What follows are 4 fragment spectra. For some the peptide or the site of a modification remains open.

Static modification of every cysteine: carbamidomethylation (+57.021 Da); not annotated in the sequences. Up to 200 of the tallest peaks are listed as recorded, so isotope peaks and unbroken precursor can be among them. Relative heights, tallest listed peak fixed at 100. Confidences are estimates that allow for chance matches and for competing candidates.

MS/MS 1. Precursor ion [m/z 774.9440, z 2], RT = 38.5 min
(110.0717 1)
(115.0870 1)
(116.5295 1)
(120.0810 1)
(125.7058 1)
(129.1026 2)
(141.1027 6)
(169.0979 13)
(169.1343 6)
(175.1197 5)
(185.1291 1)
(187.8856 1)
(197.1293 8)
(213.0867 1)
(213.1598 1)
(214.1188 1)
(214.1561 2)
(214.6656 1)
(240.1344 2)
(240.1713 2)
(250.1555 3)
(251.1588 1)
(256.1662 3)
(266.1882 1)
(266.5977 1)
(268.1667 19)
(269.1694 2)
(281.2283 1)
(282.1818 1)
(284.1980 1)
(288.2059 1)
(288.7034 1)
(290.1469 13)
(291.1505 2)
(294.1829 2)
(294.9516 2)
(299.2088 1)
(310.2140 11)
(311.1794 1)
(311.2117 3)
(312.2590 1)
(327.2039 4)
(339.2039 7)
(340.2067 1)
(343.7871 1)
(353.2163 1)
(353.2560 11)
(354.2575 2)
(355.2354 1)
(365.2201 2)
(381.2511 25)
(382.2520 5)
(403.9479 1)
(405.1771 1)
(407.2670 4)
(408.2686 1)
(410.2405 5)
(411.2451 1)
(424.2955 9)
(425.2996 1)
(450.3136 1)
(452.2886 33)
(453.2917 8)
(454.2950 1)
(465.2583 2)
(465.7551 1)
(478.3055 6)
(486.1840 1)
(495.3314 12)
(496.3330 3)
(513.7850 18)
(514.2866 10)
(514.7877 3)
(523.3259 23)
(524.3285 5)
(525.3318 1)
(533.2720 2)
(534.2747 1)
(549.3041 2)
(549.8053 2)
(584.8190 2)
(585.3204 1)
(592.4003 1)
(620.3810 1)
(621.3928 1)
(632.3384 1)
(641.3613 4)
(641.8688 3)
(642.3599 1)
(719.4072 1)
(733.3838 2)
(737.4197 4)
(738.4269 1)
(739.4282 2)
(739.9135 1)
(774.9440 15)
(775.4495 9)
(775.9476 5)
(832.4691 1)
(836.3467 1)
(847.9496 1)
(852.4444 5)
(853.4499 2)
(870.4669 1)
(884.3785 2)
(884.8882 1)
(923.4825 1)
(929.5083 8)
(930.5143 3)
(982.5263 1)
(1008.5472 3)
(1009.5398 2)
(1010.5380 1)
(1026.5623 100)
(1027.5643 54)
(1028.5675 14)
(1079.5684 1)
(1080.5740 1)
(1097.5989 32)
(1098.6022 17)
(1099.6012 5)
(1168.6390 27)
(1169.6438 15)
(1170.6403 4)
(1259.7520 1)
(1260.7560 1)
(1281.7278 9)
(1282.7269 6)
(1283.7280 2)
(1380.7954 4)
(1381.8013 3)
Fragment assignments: 141.1027 a2; 169.0979 b2; 169.1343 internal-PV-CO; 175.1197 y1; 185.1291 internal-LA; 197.1293 internal-PV; 213.1598 internal-VL; 240.1344 internal-AAP; 240.1713 a3; 250.1555 b3-H2O; 251.1588 b3-H2O+i; 256.1662 internal-LAA; 268.1667 b3; 269.1694 b3+i; 284.1980 internal-VLA; 290.1469 y2; 291.1505 y2+i; 294.1829 internal-PPV; 310.2140 internal-PVL; 353.2560 a4; 354.2575 a4+i; 355.2354 internal-VLAA; 365.2201 internal-APPV; 381.2511 b4; 382.2520 b4+i; 405.1771 y3; 424.2955 a5; 425.2996 a5+i; 452.2886 b5; 453.2917 b5+i; 454.2950 b5+2i; 465.2583 y8²⁺; 495.3314 a6; 496.3330 a6+i; 513.7850 y9²⁺; 514.2866 y9²⁺+i; 514.7877 y9²⁺+2i; 523.3259 b6; 524.3285 b6+i; 525.3318 b6+2i; 533.2720 y4; 534.2747 y4+i; 549.3041 y10²⁺; 549.8053 y10²⁺+i; 584.8190 y11²⁺; 585.3204 y11²⁺+i; 620.3810 b7; 632.3384 y5; 641.3613 y12²⁺; 641.8688 y12²⁺+i; 733.3838 y6; 739.4282 y14²⁺; 774.9440 precursor²⁺; 775.4495 precursor²⁺+i; 775.9476 precursor²⁺+2i; 929.5083 y8; 930.5143 y8+i; 1008.5472 y9-H2O; 1026.5623 y9; 1027.5643 y9+i; 1028.5675 y9+2i; 1080.5740 y10-NH3; 1097.5989 y10; 1098.6022 y10+i; 1099.6012 y10+2i; 1168.6390 y11; 1169.6438 y11+i; 1170.6403 y11+2i; 1259.7520 b13; 1260.7560 b13+i; 1281.7278 y12; 1282.7269 y12+i; 1283.7280 y12+2i; 1380.7954 y13; 1381.8013 y13+i
Candidate peptides:
1. APVLAAPPVTVKDDR: 0.99
Mods: none; Taxon: Homo sapiens; Neutral mass: 1547.873 Da

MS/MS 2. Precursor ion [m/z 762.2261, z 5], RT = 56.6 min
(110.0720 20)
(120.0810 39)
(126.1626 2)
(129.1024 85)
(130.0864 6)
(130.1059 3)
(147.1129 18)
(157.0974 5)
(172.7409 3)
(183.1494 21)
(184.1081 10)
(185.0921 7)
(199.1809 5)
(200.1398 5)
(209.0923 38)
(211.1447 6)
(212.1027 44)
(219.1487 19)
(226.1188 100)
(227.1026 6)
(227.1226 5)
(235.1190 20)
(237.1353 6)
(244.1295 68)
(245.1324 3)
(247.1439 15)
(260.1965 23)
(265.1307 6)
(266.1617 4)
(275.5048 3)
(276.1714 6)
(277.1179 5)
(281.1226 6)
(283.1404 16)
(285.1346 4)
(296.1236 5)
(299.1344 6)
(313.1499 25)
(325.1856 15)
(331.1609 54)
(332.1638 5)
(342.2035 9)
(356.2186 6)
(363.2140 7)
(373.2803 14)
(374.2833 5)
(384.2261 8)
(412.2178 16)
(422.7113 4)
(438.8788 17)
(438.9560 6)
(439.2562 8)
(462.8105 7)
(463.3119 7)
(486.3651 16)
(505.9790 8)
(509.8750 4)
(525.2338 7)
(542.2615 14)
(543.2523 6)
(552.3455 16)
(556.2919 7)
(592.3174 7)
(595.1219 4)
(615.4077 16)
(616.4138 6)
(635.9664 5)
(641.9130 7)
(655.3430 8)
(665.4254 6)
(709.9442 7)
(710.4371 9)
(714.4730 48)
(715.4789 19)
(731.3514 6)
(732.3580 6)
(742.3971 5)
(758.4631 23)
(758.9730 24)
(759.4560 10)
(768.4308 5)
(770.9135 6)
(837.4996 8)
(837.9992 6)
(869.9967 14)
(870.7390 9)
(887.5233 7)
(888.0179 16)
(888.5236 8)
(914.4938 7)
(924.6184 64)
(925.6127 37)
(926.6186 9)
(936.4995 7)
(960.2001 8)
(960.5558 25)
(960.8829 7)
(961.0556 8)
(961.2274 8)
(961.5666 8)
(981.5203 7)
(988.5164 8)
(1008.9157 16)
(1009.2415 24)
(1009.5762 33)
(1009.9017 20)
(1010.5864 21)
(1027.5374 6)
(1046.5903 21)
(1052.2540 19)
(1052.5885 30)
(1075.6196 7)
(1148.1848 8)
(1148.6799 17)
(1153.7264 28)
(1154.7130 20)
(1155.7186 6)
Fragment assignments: 110.0720 immonium H; 120.0810 immonium F; 129.1024 y1-H2O; 130.0864 y1-NH3; 130.1059 y1-H2O+i; 147.1129 y1; 157.0974 internal-SP-CO; 183.1494 internal-PI-CO; 184.1081 internal-PN-CO; 185.0921 internal-SP; 211.1447 internal-PI; 212.1027 internal-PN; 219.1487 internal-VF-CO; 226.1188 b2-H2O; 227.1026 b2-NH3; 227.1226 b2-H2O+i; 235.1190 internal-PH; 237.1353 internal-HV; 244.1295 b2; 245.1324 b2+i; 247.1439 internal-VF; 260.1965 y2; 266.1617 internal-HK; 276.1714 internal-FK; 277.1179 internal-FE; 281.1226 internal-SPN-H2O; 285.1346 internal-FH; 299.1344 internal-SPN; 313.1499 b3-H2O; 325.1856 internal-PNI; 331.1609 b3; 332.1638 b3+i; 342.2035 internal-IVE; 356.2186 internal-EIL; 363.2140 internal-PHK; 373.2803 y3; 374.2833 y3+i; 412.2178 internal-SPNI; 439.2562 internal-PIVE; 462.8105 y8²⁺; 463.3119 y8²⁺+i; 486.3651 y4; 505.9790 y13³⁺; 525.2338 b5-NH3; 542.2615 b5; 592.3174 internal-PHKTQ; 615.4077 y5; 616.4138 y5+i; 655.3430 b6; 665.4254 internal-PIVEIL; 709.9442 y12²⁺; 714.4730 y6; 715.4789 y6+i; 758.4631 y13²⁺; 837.4996 y15²⁺; 837.9992 y15²⁺+i; 924.6184 y8; 960.5558 y17²⁺; 961.0556 y17²⁺+i; 1008.9157 y26³⁺; 1009.2415 y26³⁺+i; 1009.5762 y26³⁺+2i; 1009.9017 y26³⁺+3i; 1153.7264 y10
Candidate peptides:
1. DKSPNIQFEAFHVFKVFVASPHKTQPIVEILLK: 0.99
Mods: none; Taxon: Homo sapiens; Neutral mass: 3806.094 Da

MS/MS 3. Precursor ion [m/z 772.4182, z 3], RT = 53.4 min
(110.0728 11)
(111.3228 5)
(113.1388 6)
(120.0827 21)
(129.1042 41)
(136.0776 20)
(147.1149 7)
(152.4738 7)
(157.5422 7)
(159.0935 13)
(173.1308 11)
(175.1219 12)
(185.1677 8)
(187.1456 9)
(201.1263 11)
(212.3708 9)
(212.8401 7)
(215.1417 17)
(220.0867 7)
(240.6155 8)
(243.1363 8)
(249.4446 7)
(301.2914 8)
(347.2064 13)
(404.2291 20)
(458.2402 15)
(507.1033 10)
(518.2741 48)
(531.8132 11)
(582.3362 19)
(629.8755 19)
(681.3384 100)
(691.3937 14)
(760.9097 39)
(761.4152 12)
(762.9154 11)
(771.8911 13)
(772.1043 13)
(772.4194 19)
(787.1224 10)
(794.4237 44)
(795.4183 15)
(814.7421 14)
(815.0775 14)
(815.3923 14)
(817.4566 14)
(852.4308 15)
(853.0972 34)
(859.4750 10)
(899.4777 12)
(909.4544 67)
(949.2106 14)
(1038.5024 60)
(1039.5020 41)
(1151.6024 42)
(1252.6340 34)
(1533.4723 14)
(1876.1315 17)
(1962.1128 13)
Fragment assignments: 110.0728 immonium H; 136.0776 immonium Y; 173.1308 internal-LS-CO; 175.1219 y1; 187.1456 internal-TL-CO; 201.1263 internal-LS; 215.1417 internal-TL; 243.1363 internal-LE; 347.2064 y3; 404.2291 y4; 518.2741 y5; 531.8132 b10²⁺; 582.3362 b11²⁺; 629.8755 b12-H2O²⁺; 681.3384 y6; 760.9097 b14²⁺; 761.4152 b14²⁺+i; 794.4237 y7; 817.4566 b15²⁺; 859.4750 b8-NH3; 909.4544 y8; 1038.5024 y9; 1039.5020 y9+i; 1252.6340 y11
Candidate peptides:
1. GKNVVHQLSVTLEDLYNGATR picked at isotope +1: 0.90
Mods: none; Neutral mass: 2314.233 Da (M+1 peak)

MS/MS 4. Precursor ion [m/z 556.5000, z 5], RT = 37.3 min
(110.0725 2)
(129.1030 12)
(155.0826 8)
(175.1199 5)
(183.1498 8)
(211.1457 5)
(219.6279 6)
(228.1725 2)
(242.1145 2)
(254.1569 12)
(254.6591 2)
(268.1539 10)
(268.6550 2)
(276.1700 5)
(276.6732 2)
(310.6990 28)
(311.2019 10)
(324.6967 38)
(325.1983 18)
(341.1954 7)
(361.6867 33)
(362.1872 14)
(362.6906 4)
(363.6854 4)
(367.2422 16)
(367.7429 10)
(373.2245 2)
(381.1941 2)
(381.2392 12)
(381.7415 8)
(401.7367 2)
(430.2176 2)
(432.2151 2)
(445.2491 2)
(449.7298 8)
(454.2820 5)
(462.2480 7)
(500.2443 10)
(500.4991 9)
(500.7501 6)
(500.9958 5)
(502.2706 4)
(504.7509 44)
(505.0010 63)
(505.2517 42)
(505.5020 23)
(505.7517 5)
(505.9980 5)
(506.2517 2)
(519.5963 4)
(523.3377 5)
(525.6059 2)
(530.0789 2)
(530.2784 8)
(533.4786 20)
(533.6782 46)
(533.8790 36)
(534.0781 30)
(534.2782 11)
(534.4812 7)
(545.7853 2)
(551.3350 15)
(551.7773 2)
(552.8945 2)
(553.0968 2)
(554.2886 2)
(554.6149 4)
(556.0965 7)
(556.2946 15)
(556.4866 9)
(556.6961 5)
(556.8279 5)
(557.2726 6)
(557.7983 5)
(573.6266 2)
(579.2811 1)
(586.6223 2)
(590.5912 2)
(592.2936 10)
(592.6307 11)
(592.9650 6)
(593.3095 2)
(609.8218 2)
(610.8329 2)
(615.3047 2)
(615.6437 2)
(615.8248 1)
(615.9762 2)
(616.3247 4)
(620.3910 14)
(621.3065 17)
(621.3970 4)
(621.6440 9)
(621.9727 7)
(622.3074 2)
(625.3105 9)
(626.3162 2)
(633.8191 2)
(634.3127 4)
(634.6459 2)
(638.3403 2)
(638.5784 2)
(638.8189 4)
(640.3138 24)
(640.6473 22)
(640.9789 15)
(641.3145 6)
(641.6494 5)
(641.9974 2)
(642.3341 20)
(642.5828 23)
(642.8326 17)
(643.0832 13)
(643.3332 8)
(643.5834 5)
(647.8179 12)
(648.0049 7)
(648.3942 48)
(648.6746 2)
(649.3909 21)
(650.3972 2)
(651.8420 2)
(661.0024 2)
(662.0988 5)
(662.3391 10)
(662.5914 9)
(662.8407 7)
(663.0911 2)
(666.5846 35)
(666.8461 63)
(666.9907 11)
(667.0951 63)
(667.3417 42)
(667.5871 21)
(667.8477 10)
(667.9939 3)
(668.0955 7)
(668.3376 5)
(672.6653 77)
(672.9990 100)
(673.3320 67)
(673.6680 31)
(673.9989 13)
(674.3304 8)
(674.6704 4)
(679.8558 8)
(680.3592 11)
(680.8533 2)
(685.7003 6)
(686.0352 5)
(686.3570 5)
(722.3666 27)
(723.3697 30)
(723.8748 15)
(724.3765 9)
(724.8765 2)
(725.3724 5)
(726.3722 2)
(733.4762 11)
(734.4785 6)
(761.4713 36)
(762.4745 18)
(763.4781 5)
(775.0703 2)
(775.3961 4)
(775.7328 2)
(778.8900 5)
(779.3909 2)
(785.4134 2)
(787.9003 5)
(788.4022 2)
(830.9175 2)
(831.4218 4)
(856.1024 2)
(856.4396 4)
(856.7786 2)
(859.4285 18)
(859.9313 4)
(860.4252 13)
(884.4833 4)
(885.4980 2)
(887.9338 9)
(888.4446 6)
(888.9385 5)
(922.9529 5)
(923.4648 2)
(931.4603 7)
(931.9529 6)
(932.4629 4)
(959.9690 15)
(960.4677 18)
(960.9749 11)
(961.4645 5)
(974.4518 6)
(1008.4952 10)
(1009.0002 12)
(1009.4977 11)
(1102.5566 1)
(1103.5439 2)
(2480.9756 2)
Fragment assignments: 175.1199 y1; 183.1498 a2; 211.1457 b2; 276.1700 b5²⁺; 276.6732 b5²⁺+i; 324.6967 b6²⁺; 325.1983 b6²⁺+i; 381.2392 b7²⁺; 381.7415 b7²⁺+i; 454.2820 b4; 523.3377 a5; 551.3350 b5; 553.0968 precursor-NH3⁵⁺; 733.4762 a7; 734.4785 a7+i; 761.4713 b7; 762.4745 b7+i; 763.4781 b7+2i
Candidate peptides:
1. LPSRPPLPGSGGSQSGAKM(+15.99)RMGPGRKR: 0.30
2. LPSRPPLPGSGGSQSGAKMRM(+15.99)GPGRKR: 0.30
Too few site-determining ions to place the modification firmly.
Neutral mass: 2777.464 Da

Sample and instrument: Source species: Homo sapiens. The peptides come from proteins digested with trypsin. Fragmentation mode: HCD.